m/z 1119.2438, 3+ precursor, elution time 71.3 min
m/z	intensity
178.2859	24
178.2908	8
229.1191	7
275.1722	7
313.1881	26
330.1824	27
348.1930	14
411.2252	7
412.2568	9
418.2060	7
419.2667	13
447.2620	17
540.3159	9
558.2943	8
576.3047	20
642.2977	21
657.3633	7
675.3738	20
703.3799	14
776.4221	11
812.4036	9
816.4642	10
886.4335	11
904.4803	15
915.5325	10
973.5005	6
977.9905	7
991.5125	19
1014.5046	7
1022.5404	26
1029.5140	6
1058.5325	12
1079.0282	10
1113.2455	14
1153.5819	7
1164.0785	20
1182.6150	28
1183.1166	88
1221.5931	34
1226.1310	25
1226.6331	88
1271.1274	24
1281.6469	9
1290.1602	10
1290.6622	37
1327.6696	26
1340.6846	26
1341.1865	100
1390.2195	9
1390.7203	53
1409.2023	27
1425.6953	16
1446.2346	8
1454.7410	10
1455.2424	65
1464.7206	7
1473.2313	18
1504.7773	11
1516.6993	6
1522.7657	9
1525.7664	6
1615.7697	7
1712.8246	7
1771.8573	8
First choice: FSLVEVTQSPSLLLQ(deam)GMVGSQMPIAVSHGEGR (65%); else FSLVEVTQSPSLLLQGMVGSQMPIAVSHGEGR isolated at M+1 (30%)
The 1 Da shift has two readings: isotope or deamidation.
Protein match: Phosphoribosylformylglycinamidine synthase (purL, Q8XA46)
Residues: 1169-1200
Protein's organism: Escherichia coli
Fragment ions, taking the likeliest candidate: 418.2060 (y4) | 642.2977 (y6) | 812.4036 (y8) | 1022.5404 (y10) | 1153.5819 (y11) | 1281.6469 (y12) | 1425.6953 (y14) | 1712.8246 (y17) | 1183.1166 (y23^2) | 1226.6331 (y24^2) | 1290.6622 (y25^2) | 1341.1865 (y26^2) | 1390.7203 (y27^2) | 1455.2424 (y28^2) | 1504.7773 (y29^2) | 348.1930 (b3) | 447.2620 (b4) | 576.3047 (b5) | 675.3738 (b6) | 776.4221 (b7) | 904.4803 (b8) | 991.5125 (b9) | 1446.2346 (y28-H2O^2) | 330.1824 (b3-H2O) | 558.2943 (b5-H2O) | 657.3633 (b6-H2O) | 973.5005 (b9-H2O) | 419.2667 (a4) | 1113.2455 (precursor-H2O^3) | 229.1191 (int. VE)

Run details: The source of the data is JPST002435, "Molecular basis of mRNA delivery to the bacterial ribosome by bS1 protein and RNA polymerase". The biological material was derived from Escherichia coli. Recorded for this sample: fraction: peptide SEC fraction 6. Enzyme: trypsin. How were the spectra acquired? On Orbitrap Fusion Lumos, using HCD.